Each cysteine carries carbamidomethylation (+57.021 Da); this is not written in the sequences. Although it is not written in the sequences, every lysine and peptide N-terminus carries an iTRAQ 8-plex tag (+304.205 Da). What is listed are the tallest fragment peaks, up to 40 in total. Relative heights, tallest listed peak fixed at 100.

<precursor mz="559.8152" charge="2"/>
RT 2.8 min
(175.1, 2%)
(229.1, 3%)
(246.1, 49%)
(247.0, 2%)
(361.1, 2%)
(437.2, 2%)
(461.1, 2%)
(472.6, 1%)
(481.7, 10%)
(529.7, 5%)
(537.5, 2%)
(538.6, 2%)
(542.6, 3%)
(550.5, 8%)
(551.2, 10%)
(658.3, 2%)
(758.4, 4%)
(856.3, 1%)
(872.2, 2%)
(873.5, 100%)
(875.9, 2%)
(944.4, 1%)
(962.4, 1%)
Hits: {"RAPEDAR": "98%"}
PTMs: only the fixed ones
Molecular formula: C39[13C]7H79N16[15N]O15
Theoretical neutral mass: 1117.6147 Da
Error: +1.0 ppm
Matched intensity: 76%
Bonds covered: 4 of 6
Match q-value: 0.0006
Protein match: Heat shock protein STI1 (STI1, P15705)
Residues whose order the peaks leave open: A2-E4
Matched peaks: 175.1 y1, 229.1 y2-NH3, 246.1 y2, 361.1 y3, 658.3 y6, 758.4 b4, 873.5 b5, 944.4 b6

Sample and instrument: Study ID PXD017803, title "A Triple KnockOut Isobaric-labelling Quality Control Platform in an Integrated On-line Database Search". Species sampled: Saccharomyces cerevisiae. Proteins were proteolysed with trypsin. Peptide fragmentation: CID. MS2 resolution: low (0.5 m/z tolerance).